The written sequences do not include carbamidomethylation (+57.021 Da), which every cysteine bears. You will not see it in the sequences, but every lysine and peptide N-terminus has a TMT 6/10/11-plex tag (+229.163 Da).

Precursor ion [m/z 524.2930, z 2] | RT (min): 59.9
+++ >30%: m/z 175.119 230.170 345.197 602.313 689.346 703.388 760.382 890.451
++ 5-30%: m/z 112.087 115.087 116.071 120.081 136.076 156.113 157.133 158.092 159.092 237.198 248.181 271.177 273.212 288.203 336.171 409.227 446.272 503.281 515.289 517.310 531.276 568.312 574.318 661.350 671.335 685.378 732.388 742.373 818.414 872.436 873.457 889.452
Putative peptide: DWASAIR, probability 99%
PTMs: only the fixed ones
Formula: C44[13C]4H75N12[15N]O13
Calculated monoisotopic mass: 1046.5712 Da
Precursor error: +0.3 ppm
Explained intensity: 76%
Cleavages seen: 6 of 6
From protein: Sulfhydryl oxidase 2 (QSOX2, Q6ZRP7)
Location: 110-116
Neutral mass: 1046.571 Da
Fragment matches: y1 (175.119), y2 (288.203), y4 (446.272), y5 (517.310), y6 (703.388), b1 (345.197), b2 (531.276), b3 (602.313), b4 (689.346), b5 (760.382), y1-17 (158.092), y2-17 (271.177), y6-18 (685.378), b4-18 (671.335), b5-18 (742.373), a2 (503.281), a3 (574.318), a4 (661.350), a5 (732.388), p-18(2+) (515.289), R-17 immonium (112.087), W immonium (159.092), tag ion (230.170)

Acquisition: In terms of species, the sample is from Homo sapiens. HEK293 cells transfected with myc-PMP22 variants; anti-myc co-IP from CHAPS lysates, chloroform/methanol precipitation, trypsin digestion, TMT 6-plex labelling; MudPIT LC-MS/MS on Q Exactive HF or Exploris 480, DDA HCD. The protease used was trypsin. The fragmentation method was HCD.